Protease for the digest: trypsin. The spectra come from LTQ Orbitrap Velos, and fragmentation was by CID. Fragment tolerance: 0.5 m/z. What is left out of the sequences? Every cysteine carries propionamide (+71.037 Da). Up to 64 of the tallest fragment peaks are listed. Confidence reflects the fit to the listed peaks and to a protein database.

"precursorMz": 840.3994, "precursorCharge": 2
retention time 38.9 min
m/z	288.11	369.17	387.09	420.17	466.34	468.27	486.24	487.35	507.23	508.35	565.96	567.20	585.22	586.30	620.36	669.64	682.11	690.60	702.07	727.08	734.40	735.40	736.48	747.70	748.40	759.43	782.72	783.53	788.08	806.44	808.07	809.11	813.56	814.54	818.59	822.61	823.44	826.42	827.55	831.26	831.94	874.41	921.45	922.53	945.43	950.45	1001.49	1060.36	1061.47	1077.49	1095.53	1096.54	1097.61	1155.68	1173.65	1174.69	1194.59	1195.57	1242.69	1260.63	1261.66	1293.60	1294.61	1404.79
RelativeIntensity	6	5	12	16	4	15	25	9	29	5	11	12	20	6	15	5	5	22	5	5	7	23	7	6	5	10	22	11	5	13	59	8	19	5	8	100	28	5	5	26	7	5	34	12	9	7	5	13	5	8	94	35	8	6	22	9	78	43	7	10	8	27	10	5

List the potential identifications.
- TADVVVCDADLSGSTR, very strong

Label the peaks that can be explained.
ion	m/z
y(4)	420.17
y(5)	507.23
y(6)	620.36
y(7)	735.40
y(8)	806.44
y(9)	921.45
y(10)	1095.53
y(11)	1194.59
y(12)	1293.60
b(3)	288.11
b(4)	387.09
b(5)	486.24
b(6)	585.22
b(7)	759.43
b(8)	874.41
b(9)	945.43
b(10)	1060.36
b(11)	1173.65
b(12)	1260.63
b(14)	1404.79
y(10)-H2O	1077.49
b(4)-H2O	369.17
b(5)-H2O	468.27
b(6)-H2O	567.20
b(11)-H2O	1155.68
b(12)-H2O	1242.69
parent-H2O++	831.26
b(5) 13C	487.35
y(5) 13C	508.35
b(6) 13C	586.30
y(7) 13C	736.48
y(9) 13C	922.53
b(10) 13C	1061.47
y(10) 13C	1096.54
b(11) 13C	1174.69
y(11) 13C	1195.57
b(12) 13C	1261.66
y(12) 13C	1294.61

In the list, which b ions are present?
b3, b4, b5, b6, b7, b8, b9, b10, b11, b12 and b14.